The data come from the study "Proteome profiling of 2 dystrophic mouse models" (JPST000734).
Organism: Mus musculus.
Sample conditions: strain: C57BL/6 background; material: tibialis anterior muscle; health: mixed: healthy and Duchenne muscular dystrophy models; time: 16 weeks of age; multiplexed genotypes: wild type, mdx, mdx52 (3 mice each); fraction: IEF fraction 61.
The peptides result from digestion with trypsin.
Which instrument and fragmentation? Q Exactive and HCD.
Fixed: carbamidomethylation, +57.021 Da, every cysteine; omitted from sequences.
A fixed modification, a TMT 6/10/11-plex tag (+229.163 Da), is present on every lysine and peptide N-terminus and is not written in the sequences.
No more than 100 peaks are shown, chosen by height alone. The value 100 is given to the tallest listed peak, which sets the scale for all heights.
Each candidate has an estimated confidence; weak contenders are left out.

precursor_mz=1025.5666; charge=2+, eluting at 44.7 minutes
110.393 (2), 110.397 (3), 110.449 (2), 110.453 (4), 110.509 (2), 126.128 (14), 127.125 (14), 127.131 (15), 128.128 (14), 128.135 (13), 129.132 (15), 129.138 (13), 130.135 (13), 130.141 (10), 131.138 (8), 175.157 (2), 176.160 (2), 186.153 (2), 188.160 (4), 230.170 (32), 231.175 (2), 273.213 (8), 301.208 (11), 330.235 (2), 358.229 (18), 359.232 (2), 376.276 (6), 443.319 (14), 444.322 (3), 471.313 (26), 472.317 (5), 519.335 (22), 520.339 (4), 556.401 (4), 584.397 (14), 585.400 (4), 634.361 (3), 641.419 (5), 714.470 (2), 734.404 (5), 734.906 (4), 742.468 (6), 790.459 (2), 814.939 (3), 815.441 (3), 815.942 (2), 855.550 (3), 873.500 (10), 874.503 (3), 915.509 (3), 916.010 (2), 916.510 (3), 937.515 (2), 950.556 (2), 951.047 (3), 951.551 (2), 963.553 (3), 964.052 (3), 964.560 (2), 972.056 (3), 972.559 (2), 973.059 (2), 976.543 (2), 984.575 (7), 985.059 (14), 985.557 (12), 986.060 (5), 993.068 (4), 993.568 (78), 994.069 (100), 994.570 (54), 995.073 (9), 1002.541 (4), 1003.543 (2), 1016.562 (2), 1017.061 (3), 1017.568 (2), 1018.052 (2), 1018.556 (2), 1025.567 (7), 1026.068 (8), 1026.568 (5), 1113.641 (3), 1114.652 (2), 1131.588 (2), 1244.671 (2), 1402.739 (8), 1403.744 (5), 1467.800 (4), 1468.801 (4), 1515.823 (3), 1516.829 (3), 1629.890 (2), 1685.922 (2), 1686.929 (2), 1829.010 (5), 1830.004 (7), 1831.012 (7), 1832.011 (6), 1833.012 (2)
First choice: AGLLGTLEEM(+15.99)RDE(+14.02)K, probability 90%
Modified residues: oxidation on M10 and methylation on E13; Calculated monoisotopic mass: 2049.1182 Da; Precursor mass error: +0.2 ppm; Share of listed intensity explained: 81%; Backbone bonds with an ion: 12 of 13; Protein match: Myosin-4 (Myh4, Q5SX39); Position in protein: 771-784; Observed mass: 2049.119 Da
Peak labels: 126.128 (tag reporter), 127.125 (tag reporter), 127.131 (tag reporter), 128.128 (tag reporter), 128.135 (tag reporter), 129.132 (tag reporter), 129.138 (tag reporter), 130.135 (tag reporter), 130.141 (tag reporter), 131.138 (tag reporter), 230.170 (cleaved tag), 231.175 (cleaved tag 13C), 273.213 (a1), 301.208 (b1), 330.235 (a2), 358.229 (b2), 359.232 (b2 13C), 376.276 (y1), 443.319 (a3), 444.322 (a3 13C), 471.313 (b3), 472.317 (b3 13C), 519.335 (y2), 520.339 (y2 13C), 556.401 (a4), 584.397 (b4), 585.400 (b4 13C), 634.361 (y3), 641.419 (b5), 714.470 (a6), 742.468 (b6), 790.459 (y4), 855.550 (b7), 873.500 (y5-CH4SO), 874.503 (y5-CH4SO 13C), 993.568 (precursor-CH4SO(2+)), 994.069 (precursor-CH4SO(2+) 13C), 994.570 (precursor-CH4SO(2+) 13C2), 995.073 (precursor-CH4SO(2+) 13C3), 1002.541 (y6-CH4SO), 1003.543 (y6-CH4SO 13C), 1016.562 (precursor-H2O(2+)), 1017.061 (precursor-H2O(2+) 13C), 1017.568 (precursor-H2O(2+) 13C2), 1025.567 (precursor(2+)), 1026.068 (precursor(2+) 13C), 1026.568 (precursor(2+) 13C2), 1113.641 (b9), 1114.652 (b9 13C), 1131.588 (y7-CH4SO), 1244.671 (y8-CH4SO), 1402.739 (y10-CH4SO), 1403.744 (y10-CH4SO 13C), 1467.800 (b12-CH4SO), 1468.801 (b12-CH4SO 13C), 1515.823 (y11-CH4SO), 1516.829 (y11-CH4SO 13C), 1685.922 (y13-CH4SO), 1686.929 (y13-CH4SO 13C)